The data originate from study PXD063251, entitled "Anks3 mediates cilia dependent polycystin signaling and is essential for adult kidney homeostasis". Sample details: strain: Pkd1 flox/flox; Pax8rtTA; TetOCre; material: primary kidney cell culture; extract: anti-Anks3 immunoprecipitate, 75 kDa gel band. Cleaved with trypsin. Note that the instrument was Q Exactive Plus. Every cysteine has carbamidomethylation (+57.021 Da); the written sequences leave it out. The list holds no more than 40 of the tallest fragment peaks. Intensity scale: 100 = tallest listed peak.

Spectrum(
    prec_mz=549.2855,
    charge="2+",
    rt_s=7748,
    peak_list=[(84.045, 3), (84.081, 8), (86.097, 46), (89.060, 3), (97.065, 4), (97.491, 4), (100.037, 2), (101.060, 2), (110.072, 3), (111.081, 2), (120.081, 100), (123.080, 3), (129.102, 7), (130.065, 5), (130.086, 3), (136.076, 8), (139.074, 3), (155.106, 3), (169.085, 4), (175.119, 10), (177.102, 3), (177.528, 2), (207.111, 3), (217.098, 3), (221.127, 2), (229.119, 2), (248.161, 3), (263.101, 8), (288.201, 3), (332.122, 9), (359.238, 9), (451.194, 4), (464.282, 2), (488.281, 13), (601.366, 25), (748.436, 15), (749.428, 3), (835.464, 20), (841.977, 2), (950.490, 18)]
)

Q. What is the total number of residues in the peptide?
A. Length: 9 residues.

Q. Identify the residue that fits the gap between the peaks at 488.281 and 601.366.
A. The residue mass of leucine or isoleucine (L/I) is 113.084, which matches the gap of 113.085.

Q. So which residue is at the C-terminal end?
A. Residue: arginine (R).

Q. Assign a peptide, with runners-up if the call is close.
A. FEGYIEALR
ID confidence: high, 99%
Other possibilities: none found

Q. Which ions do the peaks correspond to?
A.
y1 175.119
y2 288.201
y3 359.238
y4 488.281
y5 601.366
y8 950.490
imm E-H2O 84.045
imm L/I 86.097
imm F 120.081
imm Y 136.076

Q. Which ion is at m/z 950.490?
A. The peak at m/z 950.490 is the ion y8, which here means the last 8 residues (EGYIEALR), charge 1+.